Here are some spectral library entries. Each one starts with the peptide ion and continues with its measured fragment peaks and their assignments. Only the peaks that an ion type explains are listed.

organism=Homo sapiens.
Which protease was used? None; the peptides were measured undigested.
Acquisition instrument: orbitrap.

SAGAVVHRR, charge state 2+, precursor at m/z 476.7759
110.072 / 1.1 (immonium H)
112.087 / 1.2 (immonium R-NH3)
131.082 / 2.9 (a2)
159.077 / 2.0 (b2)
175.120 / 5.1 (y1)
216.099 / 2.4 (b3)
287.136 / 2.2 (b4)
386.205 / 1.2 (b5)
433.263 / 1.0 (y8++)
451.254 / 1.6 (y3-NH3)
467.773 / 1.3 (prec-H2O++)
550.322 / 2.3 (y4-NH3)
649.395 / 1.7 (y5-NH3)
777.447 / 4.8 (y7-NH3)
778.433 / 2.1 (b8)
794.476 / 4.1 (y7)
952.547 / 100.0 (prec)
Conf.: 0.99

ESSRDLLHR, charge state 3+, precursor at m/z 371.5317
84.045 / 15.4 (immonium E-H2O)
86.097 / 98.0 (immonium L/I)
88.040 / 6.3 (immonium D)
102.056 / 9.9 (a1)
110.072 / 18.7 (immonium H)
112.087 / 5.9 (immonium R-NH3)
157.108 / 1.7 (y1-H2O)
158.092 / 2.6 (y1-NH3)
175.120 / 45.5 (y1)
189.087 / 1.8 (a2)
199.072 / 3.3 (b2-H2O)
221.606 / 1.4 (b4-H2O++)
251.151 / 3.2 (int(LH))
269.676 / 3.5 (y4++)
294.167 / 5.4 (y2-H2O)
295.153 / 5.0 (y2-NH3)
312.178 / 90.9 (y2)
405.242 / 2.4 (y6++)
408.237 / 1.6 (y3-NH3)
425.262 / 51.4 (y3)
442.204 / 15.0 (b4-H2O)
538.349 / 2.2 (y4)
557.232 / 100.0 (b5-H2O)
575.242 / 4.1 (b5)
653.376 / 3.9 (y5)
670.318 / 34.8 (b6-H2O)
688.325 / 4.4 (b6)
783.394 / 5.6 (b7-H2O)
896.506 / 24.4 (y7)
965.524 / 3.8 (y8-H2O)
983.538 / 45.8 (y8)
Conf.: 0.99

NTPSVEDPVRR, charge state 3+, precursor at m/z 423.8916
88.040 / 3.2 (immonium D)
102.056 / 3.1 (immonium E)
112.087 / 3.1 (immonium R-NH3)
175.119 / 26.3 (y1)
188.103 / 21.9 (a2)
216.098 / 9.4 (b2)
266.150 / 3.5 (int(PSV-H2O))
284.161 / 3.3 (int(PSV))
510.313 / 4.1 (y4-NH3)
527.343 / 95.9 (y4)
642.366 / 4.5 (y5)
870.481 / 11.3 (y7)
957.512 / 44.1 (y8)
1037.544 / 6.6 (y9-NH3)
1054.566 / 100.0 (y9)
Conf.: 0.98

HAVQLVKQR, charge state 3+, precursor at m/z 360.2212
84.045 / 17.3 (immonium Q-NH3)
84.082 / 22.6 (immonium K-NH3)
86.097 / 43.3 (immonium L/I)
110.072 / 33.8 (immonium H)
112.087 / 9.4 (immonium R-NH3)
175.120 / 100.0 (y1)
181.110 / 7.0 (a2)
209.104 / 17.2 (b2)
303.178 / 17.3 (y2)
308.172 / 6.5 (b3)
431.274 / 29.0 (y3)
436.232 / 21.1 (b4)
530.341 / 14.7 (y4)
549.312 / 10.0 (b5)
643.426 / 6.0 (y5)
Conf.: 0.99